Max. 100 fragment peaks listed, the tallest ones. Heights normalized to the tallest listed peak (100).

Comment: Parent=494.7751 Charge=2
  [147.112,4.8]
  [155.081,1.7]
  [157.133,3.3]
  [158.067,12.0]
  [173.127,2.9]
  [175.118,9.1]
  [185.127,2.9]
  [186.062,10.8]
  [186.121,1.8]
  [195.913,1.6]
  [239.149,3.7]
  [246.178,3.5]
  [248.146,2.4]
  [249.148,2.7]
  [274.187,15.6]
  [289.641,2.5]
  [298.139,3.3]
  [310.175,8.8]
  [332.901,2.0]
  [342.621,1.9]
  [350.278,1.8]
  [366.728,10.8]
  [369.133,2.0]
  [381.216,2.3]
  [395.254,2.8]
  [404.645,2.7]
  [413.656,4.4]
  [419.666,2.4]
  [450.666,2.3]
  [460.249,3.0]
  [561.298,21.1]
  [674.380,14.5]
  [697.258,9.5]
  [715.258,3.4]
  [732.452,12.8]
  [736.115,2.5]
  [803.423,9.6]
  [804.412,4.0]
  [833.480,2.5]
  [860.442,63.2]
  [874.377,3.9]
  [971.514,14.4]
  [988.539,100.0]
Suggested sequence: KGEITGEVR
Certainty: tentative
Alternative assignments: KGELTGEVR, tentative
The sequence fits with Ile and with Leu.
Precursor neutral mass: 987.536 Da
Explained peaks (first sequence):
ion	m/z
y1	175.118
b2	186.121
y2	274.187
b3-17	298.139
y4	460.249
y5	561.298
y6	674.380
y7	803.423
y8	860.442
p	988.539

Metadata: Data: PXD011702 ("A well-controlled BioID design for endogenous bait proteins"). The sample analysed here came from Homo sapiens. HCT116 cells, doxorubicin 1 µM and biotin 50 µM for 24 h, RIPA lysis, streptavidin bead enrichment of biotinylated proteins, on-bead trypsin digestion, label-free LC-MS/MS on Q Exactive (HCD). For digestion, trypsin was used. The instrument used was Q Exactive. The software merged each recognised isotope cluster into one peak at charge 1.